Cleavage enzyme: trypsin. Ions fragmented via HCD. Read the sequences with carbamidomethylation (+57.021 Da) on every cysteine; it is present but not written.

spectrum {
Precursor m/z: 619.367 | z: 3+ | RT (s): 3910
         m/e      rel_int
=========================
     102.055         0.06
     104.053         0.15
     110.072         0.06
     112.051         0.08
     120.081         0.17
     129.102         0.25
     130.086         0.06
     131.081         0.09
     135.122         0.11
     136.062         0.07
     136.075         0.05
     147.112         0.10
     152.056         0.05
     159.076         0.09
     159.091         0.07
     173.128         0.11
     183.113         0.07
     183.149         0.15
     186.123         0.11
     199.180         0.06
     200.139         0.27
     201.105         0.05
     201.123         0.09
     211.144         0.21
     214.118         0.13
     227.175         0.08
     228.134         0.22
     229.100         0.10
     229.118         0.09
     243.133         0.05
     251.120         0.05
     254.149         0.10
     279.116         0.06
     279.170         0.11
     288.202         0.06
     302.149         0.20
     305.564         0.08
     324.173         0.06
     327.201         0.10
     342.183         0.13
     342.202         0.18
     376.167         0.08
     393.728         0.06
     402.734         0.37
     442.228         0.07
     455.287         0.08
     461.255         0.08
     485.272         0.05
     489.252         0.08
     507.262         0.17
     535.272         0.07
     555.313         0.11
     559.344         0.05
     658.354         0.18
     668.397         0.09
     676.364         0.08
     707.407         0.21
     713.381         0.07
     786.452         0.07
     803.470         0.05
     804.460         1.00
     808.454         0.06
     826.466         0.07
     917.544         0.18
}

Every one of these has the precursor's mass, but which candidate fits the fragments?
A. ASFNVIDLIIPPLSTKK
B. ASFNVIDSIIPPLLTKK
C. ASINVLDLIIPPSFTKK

Choose C, ASINVLDLIIPPSFTKK. Matching the b and y ions to the spectrum gives 2 for A, 2 for B and 9 for C.

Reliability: confident
Fragment matches: 120.081 imm F | 129.102 y1-H2O | 130.086 y1-NH3 | 131.081 a2 | 147.112 y1 | 159.076 b2 | 254.149 b3-H2O | 327.201 internal INV | 342.202 internal LDL | 393.728 y7-H2O 2+ | 402.734 y7 2+ | 442.228 internal NVLD | 455.287 internal LDLI | 485.272 b5 | 658.354 internal PPSFTK | 707.407 y6 | 713.381 b7 | 786.452 y7-H2O | 804.460 y7 | 808.454 b8-H2O | 826.466 b8 | 917.544 y8